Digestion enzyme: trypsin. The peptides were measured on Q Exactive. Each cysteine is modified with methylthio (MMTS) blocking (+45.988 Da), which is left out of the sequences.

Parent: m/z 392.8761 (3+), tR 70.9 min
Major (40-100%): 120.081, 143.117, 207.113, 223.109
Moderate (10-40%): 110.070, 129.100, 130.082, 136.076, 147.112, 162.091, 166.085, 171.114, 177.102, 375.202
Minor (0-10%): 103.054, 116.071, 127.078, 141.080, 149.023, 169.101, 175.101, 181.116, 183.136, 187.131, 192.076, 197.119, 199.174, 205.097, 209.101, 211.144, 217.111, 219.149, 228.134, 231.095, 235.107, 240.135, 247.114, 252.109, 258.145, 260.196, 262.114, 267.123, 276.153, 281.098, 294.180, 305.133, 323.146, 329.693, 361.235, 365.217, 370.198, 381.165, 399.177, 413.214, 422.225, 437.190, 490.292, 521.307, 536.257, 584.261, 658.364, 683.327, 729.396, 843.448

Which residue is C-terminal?
The residue is lysine (K).

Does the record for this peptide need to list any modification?
No.

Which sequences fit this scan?
SFVNAHNFLK
Match confidence: firm, 99%

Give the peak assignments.
110.07 is imm(H) | 120.08 is imm(F) | 147.11 is y1 | 207.11 is a2 | 235.11 is b2 | 260.20 is y2 | 323.15 is internal-NAH | 375.20 is internal-NFL | 399.18 is internal-HNF | 422.23 is y7^2+ | 437.19 is internal-NAHN | 521.31 is y4 | 658.36 is y5 | 729.40 is y6 | 843.45 is y7

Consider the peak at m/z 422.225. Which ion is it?
The m/z 422.225 peak is y7^2+, meaning the last 7 residues (NAHNFLK), charge 2+.

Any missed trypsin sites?
No, none.